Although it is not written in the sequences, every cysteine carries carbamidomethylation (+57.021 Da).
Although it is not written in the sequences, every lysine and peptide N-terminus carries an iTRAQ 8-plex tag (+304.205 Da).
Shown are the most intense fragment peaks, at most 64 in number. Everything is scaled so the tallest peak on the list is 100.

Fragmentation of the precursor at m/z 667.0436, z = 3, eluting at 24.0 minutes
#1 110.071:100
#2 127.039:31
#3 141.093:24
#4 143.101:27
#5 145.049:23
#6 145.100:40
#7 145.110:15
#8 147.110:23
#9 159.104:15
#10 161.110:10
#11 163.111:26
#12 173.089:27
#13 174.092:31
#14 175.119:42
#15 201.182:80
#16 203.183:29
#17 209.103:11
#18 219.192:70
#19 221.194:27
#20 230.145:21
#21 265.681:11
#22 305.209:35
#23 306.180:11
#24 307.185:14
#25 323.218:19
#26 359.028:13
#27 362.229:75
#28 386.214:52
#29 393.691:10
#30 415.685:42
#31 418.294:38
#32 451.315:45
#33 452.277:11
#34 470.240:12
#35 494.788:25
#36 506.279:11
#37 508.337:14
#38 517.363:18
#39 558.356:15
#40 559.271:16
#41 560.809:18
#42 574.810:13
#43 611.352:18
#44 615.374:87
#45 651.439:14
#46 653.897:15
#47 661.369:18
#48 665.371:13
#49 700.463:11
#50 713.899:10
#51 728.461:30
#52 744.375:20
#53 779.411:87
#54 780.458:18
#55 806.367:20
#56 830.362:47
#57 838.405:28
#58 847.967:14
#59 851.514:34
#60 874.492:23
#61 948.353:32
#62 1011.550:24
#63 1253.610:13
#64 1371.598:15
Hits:
#1 LVGEGNHHAESIK - 99%
Molecular formula: C73[13C]14H143N25[15N]2O26 | Cleavages seen: 7 of 12 | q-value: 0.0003 | From protein: Spectrin alpha chain (C7M84_018870, A0A3R7LUE4) | Measured neutral mass: 1998.109 Da | Order not fixed by the main ion series: G3-N6, A9-E10, S11-I12
Fragment ions:
imm. H: 110.07
b1: 418.29
y1: 451.32
y6^2: 494.79
b7^2: 506.28
b2: 517.36
b8^2: 574.81
y3: 651.44
precursor-NH3^3: 661.37
y5: 851.51
b6: 874.49
b7: 1011.55

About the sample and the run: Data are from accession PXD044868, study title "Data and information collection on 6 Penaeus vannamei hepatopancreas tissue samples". Sample origin: Penaeus vannamei. Conditions of this sample: material: hepatopancreas; treatment: white spot syndrome virus infection; time: 12 h post infection. Protease for the digest: trypsin. What were the spectra measured on? Q Exactive HF.